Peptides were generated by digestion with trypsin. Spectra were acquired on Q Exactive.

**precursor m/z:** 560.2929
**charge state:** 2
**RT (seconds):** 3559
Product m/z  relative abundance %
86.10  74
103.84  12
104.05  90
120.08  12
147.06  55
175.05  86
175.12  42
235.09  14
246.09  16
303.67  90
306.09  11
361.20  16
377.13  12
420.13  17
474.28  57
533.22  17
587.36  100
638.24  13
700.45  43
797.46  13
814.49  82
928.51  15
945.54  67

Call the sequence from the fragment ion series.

Precursor at m/z 560.2929 and 2+, hence neutral mass 1118.571 Da.

The y ions, taken from the C-terminus, build up from water plus a proton (19.018):
y1 175.12: +156.10 = R
y2 361.20: +186.08 = W
y3 474.28: +113.08 = L/I
y4 587.36: +113.08 = L/I
y5 700.45: +113.09 = L/I
y6 814.49: +114.04 = N
y7 945.54: +131.05 = M
Subtracting the last y ion from MH+: 174.04 = an open gap

With a proton (1.007) as the starting point, the b ladder from the N-terminus reads:
b? 175.05: +174.04 = an open gap
b? 306.09: +131.04 = M
b? 420.13: +114.04 = N
b? 533.22: +113.09 = L/I

That gives [174.04 Da]MNLLLWR; these steps do not settle the rest. L is written for L/I.

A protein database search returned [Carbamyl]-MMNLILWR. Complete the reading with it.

174.04: [Carbamyl]-M, 174.046 by calculation
The whole peptide comes to 1118.573 Da, against 1118.571 measured.

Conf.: fairly confident
Fragment matches: Imm-L/I (86.10), Imm-M (104.05), a1 (147.06), b1 (175.05), y1 (175.12), internal-MN (246.09), b2 (306.09), y2 (361.20), b3 (420.13), y3 (474.28), b4 (533.22), y4 (587.36), y5 (700.45), y6-NH3 (797.46), y6 (814.49), y7-NH3 (928.51), y7 (945.54)